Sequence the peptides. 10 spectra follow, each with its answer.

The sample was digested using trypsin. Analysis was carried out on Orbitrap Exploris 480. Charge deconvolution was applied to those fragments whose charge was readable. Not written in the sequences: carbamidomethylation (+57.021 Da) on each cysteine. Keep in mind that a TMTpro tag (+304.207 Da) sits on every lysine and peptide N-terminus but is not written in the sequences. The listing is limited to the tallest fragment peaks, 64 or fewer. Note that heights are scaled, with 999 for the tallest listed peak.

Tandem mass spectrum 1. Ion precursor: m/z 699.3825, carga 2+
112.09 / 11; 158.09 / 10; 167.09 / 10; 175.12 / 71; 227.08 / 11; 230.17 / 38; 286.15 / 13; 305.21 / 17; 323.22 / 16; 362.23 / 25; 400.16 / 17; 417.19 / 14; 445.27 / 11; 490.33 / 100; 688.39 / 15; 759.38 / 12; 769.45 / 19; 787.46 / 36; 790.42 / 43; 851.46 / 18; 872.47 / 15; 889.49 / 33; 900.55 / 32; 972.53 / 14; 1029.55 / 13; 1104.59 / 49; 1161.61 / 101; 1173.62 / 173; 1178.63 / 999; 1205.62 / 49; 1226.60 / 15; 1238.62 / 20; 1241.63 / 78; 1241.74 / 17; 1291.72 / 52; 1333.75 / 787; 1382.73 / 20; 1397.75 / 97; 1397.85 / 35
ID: GM[Oxidation]VGSVLMQR
Conf.: 0.90
Next best: n/a
Explained intensity: 17% | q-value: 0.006 | Residues the ladder does not order: G4-V6, L7-Q9
Peaks accounted for:
112.09 / 11 "R-NH3 immonium"; 158.09 / 10 "y1-NH3"; 167.09 / 10 "?"; 175.12 / 71 "y1"; 227.08 / 11 "?"; 230.17 / 38 "?"; 286.15 / 13 "y2-NH3"; 305.21 / 17 "intact tag"; 323.22 / 16 "?"; 362.23 / 25 "b1"; 400.16 / 17 "?"; 417.19 / 14 "y3-NH3"; 445.27 / 11 "b2-CH4SO"; 490.33 / 100 "?"; 688.39 / 15 "b5-CH4SO"; 759.38 / 12 "?"; 769.45 / 19 "?"; 787.46 / 36 "b6-CH4SO"; 790.42 / 43 "y7"; 851.46 / 18 "b6"; 872.47 / 15 "y8-NH3"; 889.49 / 33 "y8"; 900.55 / 32 "b7-CH4SO"; 972.53 / 14 "y9-CH4SO"; 1029.55 / 13 "?"; 1104.59 / 49 "?"; 1161.61 / 101 "?"; 1173.62 / 173 "?"; 1178.63 / 999 "?"; 1205.62 / 49 "b9-H2O"; 1226.60 / 15 "?"; 1238.62 / 20 "?"; 1241.63 / 78 "?"; 1241.74 / 17 "?"; 1291.72 / 52 "?"; 1333.75 / 787 "?"; 1382.73 / 20 "?"; 1397.75 / 97 "precursor"; 1397.85 / 35 "?"

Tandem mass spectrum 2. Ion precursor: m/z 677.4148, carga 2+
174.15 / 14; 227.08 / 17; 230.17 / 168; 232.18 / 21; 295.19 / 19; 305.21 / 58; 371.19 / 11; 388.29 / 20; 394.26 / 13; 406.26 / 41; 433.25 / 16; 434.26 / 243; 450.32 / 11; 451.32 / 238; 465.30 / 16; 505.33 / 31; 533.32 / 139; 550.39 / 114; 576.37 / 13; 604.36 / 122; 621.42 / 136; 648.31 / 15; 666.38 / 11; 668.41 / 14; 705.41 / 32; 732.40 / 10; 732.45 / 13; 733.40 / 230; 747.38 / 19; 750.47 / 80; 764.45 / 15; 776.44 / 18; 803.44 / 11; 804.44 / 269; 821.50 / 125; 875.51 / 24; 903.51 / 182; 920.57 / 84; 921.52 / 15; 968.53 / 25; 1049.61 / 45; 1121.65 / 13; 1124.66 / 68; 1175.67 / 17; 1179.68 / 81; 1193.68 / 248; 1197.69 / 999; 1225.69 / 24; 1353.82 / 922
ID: EVAEAVK
Conf.: 0.99
Next best: n/a
Explained intensity: 62% | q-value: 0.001 | Residues the ladder does not order: none
Peaks accounted for:
174.15 / 14 "?"; 227.08 / 17 "?"; 230.17 / 168 "?"; 232.18 / 21 "?"; 295.19 / 19 "?"; 305.21 / 58 "intact tag"; 371.19 / 11 "internal-VAEA"; 388.29 / 20 "?"; 394.26 / 13 "?"; 406.26 / 41 "a1"; 433.25 / 16 "?"; 434.26 / 243 "b1"; 450.32 / 11 "?"; 451.32 / 238 "y1"; 465.30 / 16 "?"; 505.33 / 31 "a2"; 533.32 / 139 "b2"; 550.39 / 114 "y2"; 576.37 / 13 "a3"; 604.36 / 122 "b3"; 621.42 / 136 "y3"; 648.31 / 15 "?"; 666.38 / 11 "?"; 668.41 / 14 "precursor-H2O++"; 705.41 / 32 "a4"; 732.40 / 10 "?"; 732.45 / 13 "y4-H2O"; 733.40 / 230 "b4"; 747.38 / 19 "?"; 750.47 / 80 "y4"; 764.45 / 15 "?"; 776.44 / 18 "a5"; 803.44 / 11 "?"; 804.44 / 269 "b5"; 821.50 / 125 "y5"; 875.51 / 24 "a6"; 903.51 / 182 "b6"; 920.57 / 84 "y6"; 921.52 / 15 "?"; 968.53 / 25 "?"; 1049.61 / 45 "?"; 1121.65 / 13 "?"; 1124.66 / 68 "?"; 1175.67 / 17 "?"; 1179.68 / 81 "?"; 1193.68 / 248 "?"; 1197.69 / 999 "?"; 1225.69 / 24 "?"; 1353.82 / 922 "precursor"

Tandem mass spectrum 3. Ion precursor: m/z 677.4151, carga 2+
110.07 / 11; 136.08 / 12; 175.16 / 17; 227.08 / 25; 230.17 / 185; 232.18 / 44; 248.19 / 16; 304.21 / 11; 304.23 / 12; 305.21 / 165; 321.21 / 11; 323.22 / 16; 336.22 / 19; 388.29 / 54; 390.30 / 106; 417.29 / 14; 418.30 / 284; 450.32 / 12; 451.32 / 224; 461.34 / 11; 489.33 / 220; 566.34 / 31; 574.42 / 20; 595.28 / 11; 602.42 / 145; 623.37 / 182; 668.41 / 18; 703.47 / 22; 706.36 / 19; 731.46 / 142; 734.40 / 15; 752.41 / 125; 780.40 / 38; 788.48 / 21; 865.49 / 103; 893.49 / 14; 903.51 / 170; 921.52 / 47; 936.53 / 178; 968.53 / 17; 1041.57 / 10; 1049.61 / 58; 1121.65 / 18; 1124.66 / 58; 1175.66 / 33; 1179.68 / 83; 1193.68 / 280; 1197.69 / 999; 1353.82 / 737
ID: LALEGDK
Conf.: 0.99
Next best: n/a
Explained intensity: 58% | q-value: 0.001 | Residues the ladder does not order: none
Peaks accounted for:
110.07 / 11 "?"; 136.08 / 12 "?"; 175.16 / 17 "?"; 227.08 / 25 "?"; 230.17 / 185 "?"; 232.18 / 44 "?"; 248.19 / 16 "?"; 304.21 / 11 "?"; 304.23 / 12 "?"; 305.21 / 165 "intact tag"; 321.21 / 11 "?"; 323.22 / 16 "?"; 336.22 / 19 "?"; 388.29 / 54 "?"; 390.30 / 106 "a1"; 417.29 / 14 "?"; 418.30 / 284 "b1"; 450.32 / 12 "?"; 451.32 / 224 "y1"; 461.34 / 11 "a2"; 489.33 / 220 "b2"; 566.34 / 31 "y2"; 574.42 / 20 "a3"; 595.28 / 11 "?"; 602.42 / 145 "b3"; 623.37 / 182 "y3"; 668.41 / 18 "precursor-H2O++"; 703.47 / 22 "a4"; 706.36 / 19 "?"; 731.46 / 142 "b4"; 734.40 / 15 "y4-H2O"; 752.41 / 125 "y4"; 780.40 / 38 "?"; 788.48 / 21 "b5"; 865.49 / 103 "y5"; 893.49 / 14 "?"; 903.51 / 170 "b6"; 921.52 / 47 "?"; 936.53 / 178 "y6"; 968.53 / 17 "?"; 1041.57 / 10 "?"; 1049.61 / 58 "?"; 1121.65 / 18 "?"; 1124.66 / 58 "?"; 1175.66 / 33 "?"; 1179.68 / 83 "?"; 1193.68 / 280 "?"; 1197.69 / 999 "?"; 1353.82 / 737 "precursor"

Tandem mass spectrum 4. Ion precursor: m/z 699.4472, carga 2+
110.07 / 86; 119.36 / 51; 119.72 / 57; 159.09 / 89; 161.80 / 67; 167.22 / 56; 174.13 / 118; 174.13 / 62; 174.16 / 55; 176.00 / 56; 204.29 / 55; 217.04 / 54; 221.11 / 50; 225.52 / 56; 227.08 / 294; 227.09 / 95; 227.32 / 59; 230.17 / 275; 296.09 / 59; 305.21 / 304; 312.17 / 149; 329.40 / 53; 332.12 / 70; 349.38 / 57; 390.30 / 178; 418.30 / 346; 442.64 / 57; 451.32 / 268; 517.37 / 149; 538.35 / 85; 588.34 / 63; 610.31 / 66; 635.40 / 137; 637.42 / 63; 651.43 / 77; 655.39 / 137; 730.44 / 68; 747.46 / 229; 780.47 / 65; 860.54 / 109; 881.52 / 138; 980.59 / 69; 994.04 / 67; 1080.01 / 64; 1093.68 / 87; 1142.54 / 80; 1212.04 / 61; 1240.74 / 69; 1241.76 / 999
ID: LVTELSK
Conf.: 0.99
Next best: n/a
Explained intensity: 33% | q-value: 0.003 | Residues the ladder does not order: none
Peaks accounted for:
110.07 / 86 "?"; 119.36 / 51 "?"; 119.72 / 57 "?"; 159.09 / 89 "?"; 161.80 / 67 "?"; 167.22 / 56 "?"; 174.13 / 118 "?"; 174.13 / 62 "?"; 174.16 / 55 "?"; 176.00 / 56 "?"; 204.29 / 55 "?"; 217.04 / 54 "?"; 221.11 / 50 "?"; 225.52 / 56 "?"; 227.08 / 294 "?"; 227.09 / 95 "?"; 227.32 / 59 "?"; 230.17 / 275 "?"; 296.09 / 59 "?"; 305.21 / 304 "intact tag"; 312.17 / 149 "?"; 329.40 / 53 "?"; 332.12 / 70 "?"; 349.38 / 57 "?"; 390.30 / 178 "a1"; 418.30 / 346 "b1"; 442.64 / 57 "?"; 451.32 / 268 "y1"; 517.37 / 149 "b2"; 538.35 / 85 "y2"; 588.34 / 63 "?"; 610.31 / 66 "?"; 635.40 / 137 "?"; 637.42 / 63 "?"; 651.43 / 77 "y3"; 655.39 / 137 "?"; 730.44 / 68 "?"; 747.46 / 229 "b4"; 780.47 / 65 "y4"; 860.54 / 109 "b5"; 881.52 / 138 "y5"; 980.59 / 69 "y6"; 994.04 / 67 "?"; 1080.01 / 64 "?"; 1093.68 / 87 "?"; 1142.54 / 80 "?"; 1212.04 / 61 "?"; 1240.74 / 69 "?"; 1241.76 / 999 "?"

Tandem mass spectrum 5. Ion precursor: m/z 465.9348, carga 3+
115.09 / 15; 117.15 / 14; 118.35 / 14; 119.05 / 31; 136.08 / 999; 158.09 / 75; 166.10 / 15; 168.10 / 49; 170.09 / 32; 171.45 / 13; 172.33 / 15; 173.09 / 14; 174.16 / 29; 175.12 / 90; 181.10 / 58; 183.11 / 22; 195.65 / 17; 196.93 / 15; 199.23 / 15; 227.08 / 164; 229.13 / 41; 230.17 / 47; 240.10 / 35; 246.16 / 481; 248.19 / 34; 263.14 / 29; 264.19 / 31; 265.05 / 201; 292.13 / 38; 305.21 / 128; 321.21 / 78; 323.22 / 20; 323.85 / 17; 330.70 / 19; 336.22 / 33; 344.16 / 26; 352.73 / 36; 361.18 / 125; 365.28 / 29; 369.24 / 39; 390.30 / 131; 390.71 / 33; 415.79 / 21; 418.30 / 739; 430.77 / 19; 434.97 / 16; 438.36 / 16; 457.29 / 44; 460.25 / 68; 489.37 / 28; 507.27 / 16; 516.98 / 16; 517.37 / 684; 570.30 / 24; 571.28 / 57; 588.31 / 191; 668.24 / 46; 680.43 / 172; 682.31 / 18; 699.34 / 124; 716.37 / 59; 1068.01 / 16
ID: IVYQQVDAR
Conf.: 0.99
Next best: n/a
Explained intensity: 76% | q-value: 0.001 | Residues the ladder does not order: none
Peaks accounted for:
115.09 / 15 "?"; 117.15 / 14 "?"; 118.35 / 14 "?"; 119.05 / 31 "?"; 136.08 / 999 "Y immonium"; 158.09 / 75 "y1-NH3"; 166.10 / 15 "?"; 168.10 / 49 "?"; 170.09 / 32 "?"; 171.45 / 13 "?"; 172.33 / 15 "?"; 173.09 / 14 "?"; 174.16 / 29 "?"; 175.12 / 90 "y1"; 181.10 / 58 "y3++"; 183.11 / 22 "?"; 195.65 / 17 "?"; 196.93 / 15 "?"; 199.23 / 15 "?"; 227.08 / 164 "?"; 229.13 / 41 "y2-NH3"; 230.17 / 47 "?"; 240.10 / 35 "?"; 246.16 / 481 "y2"; 248.19 / 34 "?"; 263.14 / 29 "internal-VY"; 264.19 / 31 "?"; 265.05 / 201 "?"; 292.13 / 38 "internal-YQ"; 305.21 / 128 "intact tag"; 321.21 / 78 "?"; 323.22 / 20 "?"; 323.85 / 17 "?"; 330.70 / 19 "?"; 336.22 / 33 "?"; 344.16 / 26 "y3-NH3"; 352.73 / 36 "?"; 361.18 / 125 "y3"; 365.28 / 29 "?"; 369.24 / 39 "?"; 390.30 / 131 "a1"; 390.71 / 33 "?"; 415.79 / 21 "?"; 418.30 / 739 "b1"; 430.77 / 19 "?"; 434.97 / 16 "?"; 438.36 / 16 "?"; 457.29 / 44 "?"; 460.25 / 68 "y4"; 489.37 / 28 "a2"; 507.27 / 16 "?"; 516.98 / 16 "?"; 517.37 / 684 "b2"; 570.30 / 24 "y5-H2O"; 571.28 / 57 "y5-NH3"; 588.31 / 191 "y5"; 668.24 / 46 "?"; 680.43 / 172 "b3"; 682.31 / 18 "?"; 699.34 / 124 "y6-NH3"; 716.37 / 59 "y6"; 1068.01 / 16 "?"

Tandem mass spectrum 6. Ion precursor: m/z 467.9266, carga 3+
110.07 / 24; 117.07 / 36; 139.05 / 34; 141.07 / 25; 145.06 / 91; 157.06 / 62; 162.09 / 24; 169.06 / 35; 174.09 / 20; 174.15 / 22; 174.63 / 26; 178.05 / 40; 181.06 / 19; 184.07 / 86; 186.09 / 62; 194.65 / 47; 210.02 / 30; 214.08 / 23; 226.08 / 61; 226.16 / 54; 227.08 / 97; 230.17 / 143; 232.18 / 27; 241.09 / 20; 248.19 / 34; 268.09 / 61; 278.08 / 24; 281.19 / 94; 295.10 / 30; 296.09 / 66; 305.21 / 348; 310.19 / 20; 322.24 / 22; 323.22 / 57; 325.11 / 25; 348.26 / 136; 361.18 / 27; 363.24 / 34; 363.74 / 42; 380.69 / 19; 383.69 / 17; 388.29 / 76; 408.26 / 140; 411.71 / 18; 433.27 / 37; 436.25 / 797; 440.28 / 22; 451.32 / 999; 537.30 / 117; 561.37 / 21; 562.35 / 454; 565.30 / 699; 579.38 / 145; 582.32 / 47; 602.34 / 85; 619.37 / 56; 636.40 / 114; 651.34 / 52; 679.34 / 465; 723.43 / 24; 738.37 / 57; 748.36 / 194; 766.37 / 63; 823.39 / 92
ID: MENSGQK
Conf.: 0.99
Next best: n/a
Explained intensity: 74% | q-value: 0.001 | Residues the ladder does not order: none
Peaks accounted for:
110.07 / 24 "?"; 117.07 / 36 "internal-SG-CO"; 139.05 / 34 "?"; 141.07 / 25 "?"; 145.06 / 91 "internal-SG"; 157.06 / 62 "?"; 162.09 / 24 "?"; 169.06 / 35 "?"; 174.09 / 20 "?"; 174.15 / 22 "?"; 174.63 / 26 "?"; 178.05 / 40 "?"; 181.06 / 19 "?"; 184.07 / 86 "?"; 186.09 / 62 "internal-GQ"; 194.65 / 47 "?"; 210.02 / 30 "?"; 214.08 / 23 "?"; 226.08 / 61 "?"; 226.16 / 54 "y1++"; 227.08 / 97 "?"; 230.17 / 143 "?"; 232.18 / 27 "?"; 241.09 / 20 "?"; 248.19 / 34 "?"; 268.09 / 61 "?"; 278.08 / 24 "?"; 281.19 / 94 "?"; 295.10 / 30 "?"; 296.09 / 66 "?"; 305.21 / 348 "intact tag"; 310.19 / 20 "y3-NH3++"; 322.24 / 22 "?"; 323.22 / 57 "?"; 325.11 / 25 "?"; 348.26 / 136 "?"; 361.18 / 27 "?"; 363.24 / 34 "?"; 363.74 / 42 "?"; 380.69 / 19 "?"; 383.69 / 17 "?"; 388.29 / 76 "?"; 408.26 / 140 "a1"; 411.71 / 18 "?"; 433.27 / 37 "?"; 436.25 / 797 "b1"; 440.28 / 22 "?"; 451.32 / 999 "y1"; 537.30 / 117 "a2"; 561.37 / 21 "y2-H2O"; 562.35 / 454 "y2-NH3"; 565.30 / 699 "b2"; 579.38 / 145 "y2"; 582.32 / 47 "?"; 602.34 / 85 "?"; 619.37 / 56 "y3-NH3"; 636.40 / 114 "y3"; 651.34 / 52 "a3"; 679.34 / 465 "b3"; 723.43 / 24 "y4"; 738.37 / 57 "a4"; 748.36 / 194 "b4-H2O"; 766.37 / 63 "b4"; 823.39 / 92 "b5"

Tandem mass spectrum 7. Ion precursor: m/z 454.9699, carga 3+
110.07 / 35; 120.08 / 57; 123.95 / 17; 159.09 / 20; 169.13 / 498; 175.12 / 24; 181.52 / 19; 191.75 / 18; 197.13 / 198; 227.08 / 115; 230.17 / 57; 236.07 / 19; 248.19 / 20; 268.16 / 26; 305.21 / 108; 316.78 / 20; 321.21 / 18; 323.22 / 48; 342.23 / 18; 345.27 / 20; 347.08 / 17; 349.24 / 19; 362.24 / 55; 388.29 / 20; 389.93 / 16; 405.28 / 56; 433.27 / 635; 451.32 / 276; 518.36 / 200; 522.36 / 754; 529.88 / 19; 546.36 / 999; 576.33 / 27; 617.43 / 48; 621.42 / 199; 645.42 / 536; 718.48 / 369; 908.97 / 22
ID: GAIVPVAK
Conf.: 0.99
Next best: n/a
Explained intensity: 88% | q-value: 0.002 | Residues the ladder does not order: none
Peaks accounted for:
110.07 / 35 "?"; 120.08 / 57 "?"; 123.95 / 17 "?"; 159.09 / 20 "?"; 169.13 / 498 "internal-VP-CO"; 175.12 / 24 "?"; 181.52 / 19 "?"; 191.75 / 18 "?"; 197.13 / 198 "internal-VP"; 227.08 / 115 "?"; 230.17 / 57 "?"; 236.07 / 19 "?"; 248.19 / 20 "?"; 268.16 / 26 "internal-PVA"; 305.21 / 108 "intact tag"; 316.78 / 20 "?"; 321.21 / 18 "?"; 323.22 / 48 "?"; 342.23 / 18 "?"; 345.27 / 20 "?"; 347.08 / 17 "?"; 349.24 / 19 "?"; 362.24 / 55 "b1"; 388.29 / 20 "?"; 389.93 / 16 "?"; 405.28 / 56 "a2"; 433.27 / 635 "b2"; 451.32 / 276 "y1"; 518.36 / 200 "a3"; 522.36 / 754 "y2"; 529.88 / 19 "?"; 546.36 / 999 "b3"; 576.33 / 27 "?"; 617.43 / 48 "a4"; 621.42 / 199 "y3"; 645.42 / 536 "b4"; 718.48 / 369 "y4"; 908.97 / 22 "?"

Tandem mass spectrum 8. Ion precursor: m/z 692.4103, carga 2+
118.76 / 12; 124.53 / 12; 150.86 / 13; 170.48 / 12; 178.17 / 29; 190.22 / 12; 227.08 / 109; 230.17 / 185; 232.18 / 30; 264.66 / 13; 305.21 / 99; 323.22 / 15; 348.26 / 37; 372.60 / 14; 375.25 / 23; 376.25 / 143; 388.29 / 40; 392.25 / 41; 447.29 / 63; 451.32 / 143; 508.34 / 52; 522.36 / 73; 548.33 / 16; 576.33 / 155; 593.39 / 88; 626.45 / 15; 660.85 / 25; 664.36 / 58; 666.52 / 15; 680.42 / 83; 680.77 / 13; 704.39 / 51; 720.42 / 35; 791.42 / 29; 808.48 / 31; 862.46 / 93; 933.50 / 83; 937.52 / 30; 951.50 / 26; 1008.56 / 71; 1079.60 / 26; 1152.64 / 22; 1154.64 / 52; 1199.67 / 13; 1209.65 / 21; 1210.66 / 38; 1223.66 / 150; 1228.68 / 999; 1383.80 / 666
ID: AAEQSAAK
Conf.: 0.99
Next best: n/a
Explained intensity: 48% | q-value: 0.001 | Residues the ladder does not order: none
Peaks accounted for:
118.76 / 12 "?"; 124.53 / 12 "?"; 150.86 / 13 "?"; 170.48 / 12 "?"; 178.17 / 29 "?"; 190.22 / 12 "?"; 227.08 / 109 "?"; 230.17 / 185 "?"; 232.18 / 30 "?"; 264.66 / 13 "?"; 305.21 / 99 "intact tag"; 323.22 / 15 "?"; 348.26 / 37 "a1"; 372.60 / 14 "?"; 375.25 / 23 "?"; 376.25 / 143 "b1"; 388.29 / 40 "?"; 392.25 / 41 "?"; 447.29 / 63 "b2"; 451.32 / 143 "y1"; 508.34 / 52 "?"; 522.36 / 73 "y2"; 548.33 / 16 "a3"; 576.33 / 155 "b3"; 593.39 / 88 "y3"; 626.45 / 15 "?"; 660.85 / 25 "?"; 664.36 / 58 "?"; 666.52 / 15 "?"; 680.42 / 83 "y4"; 680.77 / 13 "?"; 704.39 / 51 "b4"; 720.42 / 35 "?"; 791.42 / 29 "b5"; 808.48 / 31 "y5"; 862.46 / 93 "b6"; 933.50 / 83 "b7"; 937.52 / 30 "y6"; 951.50 / 26 "?"; 1008.56 / 71 "y7"; 1079.60 / 26 "?"; 1152.64 / 22 "?"; 1154.64 / 52 "?"; 1199.67 / 13 "?"; 1209.65 / 21 "?"; 1210.66 / 38 "?"; 1223.66 / 150 "?"; 1228.68 / 999 "?"; 1383.80 / 666 "precursor"

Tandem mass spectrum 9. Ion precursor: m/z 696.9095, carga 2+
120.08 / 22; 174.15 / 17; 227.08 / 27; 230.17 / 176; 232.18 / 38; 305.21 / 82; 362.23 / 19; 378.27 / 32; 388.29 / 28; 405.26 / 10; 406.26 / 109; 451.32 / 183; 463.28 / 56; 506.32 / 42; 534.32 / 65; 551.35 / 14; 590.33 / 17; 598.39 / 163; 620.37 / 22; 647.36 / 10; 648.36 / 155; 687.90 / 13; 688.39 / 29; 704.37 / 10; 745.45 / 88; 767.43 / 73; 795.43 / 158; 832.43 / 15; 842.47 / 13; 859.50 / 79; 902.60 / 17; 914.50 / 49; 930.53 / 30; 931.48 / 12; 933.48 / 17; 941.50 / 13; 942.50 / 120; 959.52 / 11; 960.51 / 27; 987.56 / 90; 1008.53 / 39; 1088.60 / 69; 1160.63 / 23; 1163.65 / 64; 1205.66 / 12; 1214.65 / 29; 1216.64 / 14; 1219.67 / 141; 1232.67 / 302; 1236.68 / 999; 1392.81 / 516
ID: TGANFFK
Conf.: 0.99
Next best: n/a
Explained intensity: 50% | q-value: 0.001 | Residues the ladder does not order: none
Peaks accounted for:
120.08 / 22 "F immonium"; 174.15 / 17 "?"; 227.08 / 27 "?"; 230.17 / 176 "?"; 232.18 / 38 "?"; 305.21 / 82 "intact tag"; 362.23 / 19 "?"; 378.27 / 32 "a1"; 388.29 / 28 "?"; 405.26 / 10 "?"; 406.26 / 109 "b1"; 451.32 / 183 "y1"; 463.28 / 56 "b2"; 506.32 / 42 "a3"; 534.32 / 65 "b3"; 551.35 / 14 "?"; 590.33 / 17 "?"; 598.39 / 163 "y2"; 620.37 / 22 "a4"; 647.36 / 10 "?"; 648.36 / 155 "b4"; 687.90 / 13 "precursor-H2O++"; 688.39 / 29 "precursor-NH3++"; 704.37 / 10 "?"; 745.45 / 88 "y3"; 767.43 / 73 "a5"; 795.43 / 158 "b5"; 832.43 / 15 "?"; 842.47 / 13 "y4-NH3"; 859.50 / 79 "y4"; 902.60 / 17 "?"; 914.50 / 49 "a6"; 930.53 / 30 "y5"; 931.48 / 12 "?"; 933.48 / 17 "?"; 941.50 / 13 "?"; 942.50 / 120 "b6"; 959.52 / 11 "?"; 960.51 / 27 "?"; 987.56 / 90 "y6"; 1008.53 / 39 "?"; 1088.60 / 69 "?"; 1160.63 / 23 "?"; 1163.65 / 64 "?"; 1205.66 / 12 "?"; 1214.65 / 29 "?"; 1216.64 / 14 "?"; 1219.67 / 141 "?"; 1232.67 / 302 "?"; 1236.68 / 999 "?"; 1392.81 / 516 "precursor"

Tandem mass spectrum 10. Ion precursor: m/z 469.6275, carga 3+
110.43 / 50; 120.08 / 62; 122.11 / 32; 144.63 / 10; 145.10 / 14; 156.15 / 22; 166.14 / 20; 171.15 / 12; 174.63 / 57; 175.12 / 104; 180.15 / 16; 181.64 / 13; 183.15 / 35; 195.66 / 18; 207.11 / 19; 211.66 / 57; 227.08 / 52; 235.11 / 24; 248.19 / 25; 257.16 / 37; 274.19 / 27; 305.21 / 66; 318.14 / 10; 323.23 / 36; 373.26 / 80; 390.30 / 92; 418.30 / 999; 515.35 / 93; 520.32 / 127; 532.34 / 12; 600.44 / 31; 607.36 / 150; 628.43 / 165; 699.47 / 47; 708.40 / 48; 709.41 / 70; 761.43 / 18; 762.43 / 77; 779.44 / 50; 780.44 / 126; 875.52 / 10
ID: LPIATSFVVR
Conf.: 0.99
Next best: n/a
Explained intensity: 74% | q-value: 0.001 | Residues the ladder does not order: none
Peaks accounted for:
110.43 / 50 "?"; 120.08 / 62 "F immonium"; 122.11 / 32 "?"; 144.63 / 10 "?"; 145.10 / 14 "?"; 156.15 / 22 "?"; 166.14 / 20 "?"; 171.15 / 12 "?"; 174.63 / 57 "?"; 175.12 / 104 "y1"; 180.15 / 16 "?"; 181.64 / 13 "?"; 183.15 / 35 "?"; 195.66 / 18 "?"; 207.11 / 19 "internal-SF-CO"; 211.66 / 57 "?"; 227.08 / 52 "?"; 235.11 / 24 "internal-SF"; 248.19 / 25 "?"; 257.16 / 37 "y2-NH3"; 274.19 / 27 "y2"; 305.21 / 66 "intact tag"; 318.14 / 10 "?"; 323.23 / 36 "?"; 373.26 / 80 "y3"; 390.30 / 92 "a1"; 418.30 / 999 "b1"; 515.35 / 93 "b2"; 520.32 / 127 "y4"; 532.34 / 12 "?"; 600.44 / 31 "a3"; 607.36 / 150 "y5"; 628.43 / 165 "b3"; 699.47 / 47 "b4"; 708.40 / 48 "y6"; 709.41 / 70 "?"; 761.43 / 18 "y7-H2O"; 762.43 / 77 "?"; 779.44 / 50 "y7"; 780.44 / 126 "?"; 875.52 / 10 "?"